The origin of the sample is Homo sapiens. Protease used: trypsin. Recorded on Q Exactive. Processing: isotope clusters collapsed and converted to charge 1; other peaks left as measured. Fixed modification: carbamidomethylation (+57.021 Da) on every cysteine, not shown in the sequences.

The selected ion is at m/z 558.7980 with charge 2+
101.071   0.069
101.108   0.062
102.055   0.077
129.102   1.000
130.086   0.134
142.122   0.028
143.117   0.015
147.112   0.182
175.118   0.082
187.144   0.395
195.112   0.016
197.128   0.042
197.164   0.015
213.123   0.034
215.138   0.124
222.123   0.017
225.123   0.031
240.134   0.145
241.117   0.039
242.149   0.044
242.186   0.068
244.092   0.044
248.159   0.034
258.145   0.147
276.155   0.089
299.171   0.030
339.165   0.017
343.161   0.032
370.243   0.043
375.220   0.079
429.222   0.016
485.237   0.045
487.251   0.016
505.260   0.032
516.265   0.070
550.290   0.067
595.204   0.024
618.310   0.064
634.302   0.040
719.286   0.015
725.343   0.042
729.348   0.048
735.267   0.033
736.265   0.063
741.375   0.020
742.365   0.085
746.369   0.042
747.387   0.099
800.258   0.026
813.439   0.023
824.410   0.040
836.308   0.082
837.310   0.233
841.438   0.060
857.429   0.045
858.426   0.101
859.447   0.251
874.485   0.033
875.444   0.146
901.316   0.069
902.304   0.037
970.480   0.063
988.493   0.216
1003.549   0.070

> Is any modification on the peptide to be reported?
No modification to report.

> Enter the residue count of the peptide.
It contains 9 residues.

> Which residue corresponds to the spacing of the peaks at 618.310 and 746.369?
The residue matching the gap of 128.059 is glutamine (Q), residue mass 128.059.

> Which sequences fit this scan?
KELQNEVEK (99%)

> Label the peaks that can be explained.
101.071 [immonium Q]; 101.108 [a1]; 102.055 [immonium E]; 129.102 [y1-H2O]; 130.086 [y1-NH3]; 147.112 [y1]; 240.134 [b2-H2O]; 241.117 [b2-NH3]; 258.145 [b2]; 276.155 [y2]; 343.161 [int. NEV]; 375.220 [y3]; 485.237 [int. ELQN]; 550.290 [prec-NH3^2+]; 618.310 [y5]; 725.343 [b6-NH3]; 729.348 [y6-NH3]; 742.365 [b6]; 746.369 [y6]; 813.439 [a7]; 824.410 [b7-NH3]; 841.438 [b7]; 859.447 [y7]; 970.480 [b8]; 988.493 [y8]